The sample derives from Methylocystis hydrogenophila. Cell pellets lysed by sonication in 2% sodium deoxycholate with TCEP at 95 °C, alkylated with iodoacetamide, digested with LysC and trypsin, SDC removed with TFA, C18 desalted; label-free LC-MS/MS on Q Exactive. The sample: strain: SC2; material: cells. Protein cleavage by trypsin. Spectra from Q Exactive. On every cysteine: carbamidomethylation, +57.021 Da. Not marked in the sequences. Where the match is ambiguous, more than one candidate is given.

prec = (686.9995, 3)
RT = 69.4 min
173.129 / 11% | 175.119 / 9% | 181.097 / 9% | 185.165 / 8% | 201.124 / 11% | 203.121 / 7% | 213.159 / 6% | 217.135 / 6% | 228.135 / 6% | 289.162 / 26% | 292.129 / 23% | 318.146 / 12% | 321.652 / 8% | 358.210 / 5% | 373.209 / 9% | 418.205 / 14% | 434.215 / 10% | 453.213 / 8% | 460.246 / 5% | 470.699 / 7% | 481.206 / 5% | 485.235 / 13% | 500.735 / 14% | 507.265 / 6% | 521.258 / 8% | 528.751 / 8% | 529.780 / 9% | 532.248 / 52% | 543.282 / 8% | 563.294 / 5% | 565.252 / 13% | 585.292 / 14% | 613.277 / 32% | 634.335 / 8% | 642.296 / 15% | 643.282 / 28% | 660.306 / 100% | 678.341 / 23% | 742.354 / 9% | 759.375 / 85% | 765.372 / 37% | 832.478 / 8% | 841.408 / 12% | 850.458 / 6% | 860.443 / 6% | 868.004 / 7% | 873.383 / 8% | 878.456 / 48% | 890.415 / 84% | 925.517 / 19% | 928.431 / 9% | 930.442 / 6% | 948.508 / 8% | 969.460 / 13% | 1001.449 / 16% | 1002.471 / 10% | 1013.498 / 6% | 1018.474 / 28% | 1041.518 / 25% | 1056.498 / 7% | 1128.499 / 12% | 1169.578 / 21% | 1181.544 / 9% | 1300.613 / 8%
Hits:
1. LSPGHAAMLYQMVQNEGGR (99%)
Modifications: none
Molecular formula: C87H139N27O27S2
Backbone bonds with an ion: 13 of 18
Observed mass: 2057.977 Da
Ion assignments:
a2 173.13
y1 175.12
b2 201.12
internal VQ 228.14
y3 289.16
internal YQ 292.13
y6-18^2 321.65
y4 418.21
internal PGHAA 434.22
y9-18^2 500.74
b10^2 521.26
y5 532.25
b6 563.29
internal PGHAAM 565.25
b11^2 585.29
b7 634.34
y6-18 642.30
y6-17 643.28
y6 660.31
y7-17 742.35
y7 759.38
b8 765.37
a9 850.46
b9-18 860.44
y8-17 873.38
b9 878.46
y8 890.42
y9-17 1001.45
y9 1018.47
b10 1041.52
b11 1169.58
y10 1181.54
b12 1300.61